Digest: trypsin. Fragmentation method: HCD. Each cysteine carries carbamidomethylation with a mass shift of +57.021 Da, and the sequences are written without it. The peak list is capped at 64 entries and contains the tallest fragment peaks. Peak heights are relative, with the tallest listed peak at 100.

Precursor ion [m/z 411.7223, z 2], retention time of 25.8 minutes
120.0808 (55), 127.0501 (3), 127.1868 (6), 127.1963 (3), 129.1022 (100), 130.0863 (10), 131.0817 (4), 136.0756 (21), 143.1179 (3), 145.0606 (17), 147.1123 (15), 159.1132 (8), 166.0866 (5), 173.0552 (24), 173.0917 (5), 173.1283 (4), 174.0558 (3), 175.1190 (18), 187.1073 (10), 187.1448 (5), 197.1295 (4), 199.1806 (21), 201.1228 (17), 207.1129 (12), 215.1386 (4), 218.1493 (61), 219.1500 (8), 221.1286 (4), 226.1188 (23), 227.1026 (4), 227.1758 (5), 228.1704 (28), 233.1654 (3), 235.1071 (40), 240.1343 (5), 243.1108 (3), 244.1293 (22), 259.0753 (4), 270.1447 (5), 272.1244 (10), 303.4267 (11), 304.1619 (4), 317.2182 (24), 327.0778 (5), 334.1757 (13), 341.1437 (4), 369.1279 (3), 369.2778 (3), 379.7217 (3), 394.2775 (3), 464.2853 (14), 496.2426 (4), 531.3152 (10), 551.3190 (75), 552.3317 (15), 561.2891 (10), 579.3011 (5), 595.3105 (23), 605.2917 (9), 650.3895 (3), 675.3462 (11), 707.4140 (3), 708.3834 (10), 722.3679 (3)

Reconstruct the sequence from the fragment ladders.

Taking the precursor at m/z 411.7223 with its charge of 2+, we get a neutral mass of 821.430 Da.

y ions: C-terminus first, starting mass water plus a proton (19.018):
y2 218.1493: +199.1315 = perhaps A + K (order unknown)
y3 317.2182: +99.0689 = V
y4 464.2853: +147.0671 = F
y5 551.3190: +87.0337 = S
y6 650.3895: +99.0705 = V
y7 707.4140: +57.0245 = G
Last y ion to whole peptide (MH+): 115.02 = D

In the b series, reading runs from the N-terminus and begins at a proton (1.007):
b2 173.0552: +172.0479 = perhaps D + G (order unknown)
b3 272.1244: +99.0692 = V
b? 605.2917: +333.1673 = perhaps F + W (order unknown)
(MH+ - H2O) less the final b ion: 199.14 = perhaps A + K (order unknown)

Together the steps give DGVSFV[199.1315], with each open stretch written as its mass.

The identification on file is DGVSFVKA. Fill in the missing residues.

199.1315: KA, 199.132 by calculation
Its calculated mass is 821.428 Da, and the precursor gives 821.430.

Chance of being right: 0.99
Ion assignments: 120.0808 imm F | 145.0606 a2 | 173.0552 b2 | 201.1228 y2-NH3 | 218.1493 y2 | 219.1500 y2 isotope | 244.1293 a3 | 272.1244 b3 | 317.2182 y3 | 334.1757 int VSF | 341.1437 b4-H2O | 464.2853 y4 | 551.3190 y5 | 605.2917 b6 | 650.3895 y6 | 707.4140 y7